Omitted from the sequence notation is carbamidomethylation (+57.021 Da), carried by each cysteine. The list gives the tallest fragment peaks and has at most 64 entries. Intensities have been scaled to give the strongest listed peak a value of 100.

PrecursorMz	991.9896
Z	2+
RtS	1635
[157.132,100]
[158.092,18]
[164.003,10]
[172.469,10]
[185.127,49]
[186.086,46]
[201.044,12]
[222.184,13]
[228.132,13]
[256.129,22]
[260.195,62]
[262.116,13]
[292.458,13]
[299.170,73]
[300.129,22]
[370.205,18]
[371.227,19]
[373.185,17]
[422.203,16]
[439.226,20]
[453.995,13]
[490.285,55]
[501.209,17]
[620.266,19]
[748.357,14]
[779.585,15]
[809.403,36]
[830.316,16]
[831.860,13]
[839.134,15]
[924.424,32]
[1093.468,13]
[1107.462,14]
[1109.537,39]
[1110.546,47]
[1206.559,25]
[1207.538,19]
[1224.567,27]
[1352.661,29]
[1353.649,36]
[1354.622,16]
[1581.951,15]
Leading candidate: AINANFKDGKN[Deamidated]GFDTEIK (0.99)
Chemical formula: C87H135N23O30
Monoisotopic mass: 1981.9745 Da
Error: -5.0 ppm
Matched intensity: 68%
Bonds covered: 10 of 17
Precursor neutral mass: 1981.965 Da
Assignments: 157.13 a2+, 299.17 b3+, 260.20 y2+, 490.29 y4+, 185.13 b2+, 1110.55 y10+ M+1, 186.09 internal NA, 1109.54 y10+, 809.40 y7+, 924.42 y8+, 1352.66 y12+, 1224.57 y11+, 1206.56 y11-H2O+, 300.13 internal NAN, 1207.54 y11-NH3+, 371.23 y3-H2O+, 158.09 internal NA-CO, 370.21 b4+, 262.12 internal NF, 228.13 internal IN

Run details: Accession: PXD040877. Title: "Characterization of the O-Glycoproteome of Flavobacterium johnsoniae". In terms of species, the sample is from Flavobacterium johnsoniae UW101. Sample details: strain: UW101; material: soluble fraction; extract: SDS-PAGE gel bands, trypsin digest. Digestion was done with trypsin. Measurements were performed with Orbitrap Fusion Lumos as the instrument.